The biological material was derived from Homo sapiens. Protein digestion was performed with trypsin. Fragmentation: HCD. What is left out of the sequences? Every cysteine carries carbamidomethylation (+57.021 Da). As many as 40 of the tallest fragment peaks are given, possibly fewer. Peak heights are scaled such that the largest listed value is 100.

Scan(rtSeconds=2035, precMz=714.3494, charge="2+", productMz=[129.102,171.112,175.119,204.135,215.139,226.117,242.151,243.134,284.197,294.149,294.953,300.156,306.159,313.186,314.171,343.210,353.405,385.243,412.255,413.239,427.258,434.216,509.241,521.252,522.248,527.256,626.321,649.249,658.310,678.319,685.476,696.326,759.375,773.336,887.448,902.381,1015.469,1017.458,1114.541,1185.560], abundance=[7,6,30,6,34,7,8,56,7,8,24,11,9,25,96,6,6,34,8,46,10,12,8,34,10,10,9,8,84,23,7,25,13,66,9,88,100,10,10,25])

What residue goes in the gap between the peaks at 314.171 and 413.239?
The distance between the peaks is 99.068, which fits the residue mass of valine (V), 99.068.

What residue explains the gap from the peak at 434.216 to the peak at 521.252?
Gap 87.036: serine (S), residue mass 87.032.

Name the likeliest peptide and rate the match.
IQ[Deamidated]AVLEDHSQMR, 99%

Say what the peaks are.
171.112 is int AV | 175.119 is y1 | 215.139 is a2 | 243.134 is b2 | 284.197 is int AVL | 300.156 is int Q[Deamidated]AV | 306.159 is y2 | 314.171 is b3 | 385.243 is a4 | 413.239 is b4 | 434.216 is y3 | 521.252 is y4 | 658.310 is y5 | 773.336 is y6 | 902.381 is y7 | 1015.469 is y8 | 1114.541 is y9 | 1185.560 is y10

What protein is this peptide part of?
Telomerase-binding protein EST1A (SMG6, Q86US8), residues 1226 to 1237.

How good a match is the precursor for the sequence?
Calculated m/z 714.3510 implies an error of -2.3 ppm.

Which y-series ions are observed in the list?
y1, y2, y3, y4, y5, y6, y7, y8, y9 and y10.